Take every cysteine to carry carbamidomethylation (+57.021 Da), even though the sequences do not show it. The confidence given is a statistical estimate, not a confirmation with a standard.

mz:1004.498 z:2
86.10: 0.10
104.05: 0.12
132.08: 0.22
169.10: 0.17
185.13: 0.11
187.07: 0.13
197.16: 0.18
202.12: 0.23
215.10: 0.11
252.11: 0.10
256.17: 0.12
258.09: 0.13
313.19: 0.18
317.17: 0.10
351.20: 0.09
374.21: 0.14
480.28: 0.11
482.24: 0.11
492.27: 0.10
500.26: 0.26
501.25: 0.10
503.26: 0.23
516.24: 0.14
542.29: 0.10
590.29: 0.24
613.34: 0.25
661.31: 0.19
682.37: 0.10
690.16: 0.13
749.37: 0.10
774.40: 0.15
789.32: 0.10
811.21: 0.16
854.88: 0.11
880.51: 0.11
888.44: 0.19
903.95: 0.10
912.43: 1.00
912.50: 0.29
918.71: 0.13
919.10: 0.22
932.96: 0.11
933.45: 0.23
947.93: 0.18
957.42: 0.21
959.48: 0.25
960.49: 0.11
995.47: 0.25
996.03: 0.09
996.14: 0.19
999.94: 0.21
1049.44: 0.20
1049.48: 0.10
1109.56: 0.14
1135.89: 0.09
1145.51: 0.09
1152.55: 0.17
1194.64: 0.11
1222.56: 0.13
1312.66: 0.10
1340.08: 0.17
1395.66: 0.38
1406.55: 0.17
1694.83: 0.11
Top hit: IAPSMLSSDFANLASEAQR
Assignment confidence: very high
Mods: none | Chemical formula: C85H138N24O30S | Calculated mass: 2006.9731 Da | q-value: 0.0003 | Observed mass: 2006.981 Da
Matched peaks: L/I immonium at 86.10; M immonium at 104.05; b2 at 185.13; b4-H2O at 351.20; y3 at 374.21; b5-H2O at 482.24; b5 at 500.26; y4 at 503.26; y5 at 590.29; b6 at 613.34; y6 at 661.31; b7-H2O at 682.37; y7 at 774.40; y16-H2O++ at 854.88; y8 at 888.44; y17++ at 912.43; y18++ at 947.93; y9 at 959.48; precursor-H2O++ at 995.47; b10 at 1049.48; y13 at 1395.66

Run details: Sample species: Morus alba. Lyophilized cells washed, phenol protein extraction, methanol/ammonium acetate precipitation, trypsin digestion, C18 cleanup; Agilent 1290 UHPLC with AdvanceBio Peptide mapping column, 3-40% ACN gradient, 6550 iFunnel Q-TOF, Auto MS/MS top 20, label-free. Conditions of this sample: material: suspension culture cells; extract: total protein, phenol extraction, tryptic digest. Enzymatic digestion was performed using trypsin. Instrument = 6550 iFunnel Q-TOF LC/MS; fragmentation = CID.